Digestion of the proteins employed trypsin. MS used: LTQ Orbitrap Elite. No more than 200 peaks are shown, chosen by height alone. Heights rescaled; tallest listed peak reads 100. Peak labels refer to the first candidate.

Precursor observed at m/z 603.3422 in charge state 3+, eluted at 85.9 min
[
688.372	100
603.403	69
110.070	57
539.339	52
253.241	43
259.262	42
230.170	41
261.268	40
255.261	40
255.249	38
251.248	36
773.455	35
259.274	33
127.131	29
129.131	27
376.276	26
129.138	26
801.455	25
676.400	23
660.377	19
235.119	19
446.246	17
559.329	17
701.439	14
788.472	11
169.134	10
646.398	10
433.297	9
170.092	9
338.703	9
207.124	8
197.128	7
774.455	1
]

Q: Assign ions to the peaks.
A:
| m/z | ion |
|---|---|
| 376.276 | y(1) |
| 539.339 | y(2) |
| 676.400 | y(3) |
| 338.703 | y(3) 2+ |
| 773.455 | y(4) |
| 446.246 | b(2) |
| 559.329 | b(3) |
| 688.372 | b(4) |
| 801.455 | b(5) |
| 660.377 | a(4) |
| 207.124 | internal-HP-CO |
| 235.119 | internal-HP |
| 110.070 | imm(H) |
| 230.170 | whole tag |
| 127.131 | tag reporter |
| 129.131 | tag reporter |
| 129.138 | tag reporter |
| 774.455 | y(4) M+1 |

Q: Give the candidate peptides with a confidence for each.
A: [+229.1629]-SELELHPPHYK[+229.1629]
Confidence in the match: firm, 99%
Runners-up: nothing close

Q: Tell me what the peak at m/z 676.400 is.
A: m/z 676.400 = y(3); the last 3 residues (HYK), charge 1+.

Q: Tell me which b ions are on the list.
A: b2, b3, b4 and b5.

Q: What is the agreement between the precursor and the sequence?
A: Theory gives m/z 603.3417; the error is then +0.7 ppm.

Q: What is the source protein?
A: Cytochrome c domain-containing protein (MGAL_10B032377, A0A8B6FTB7), residues 65 to 75.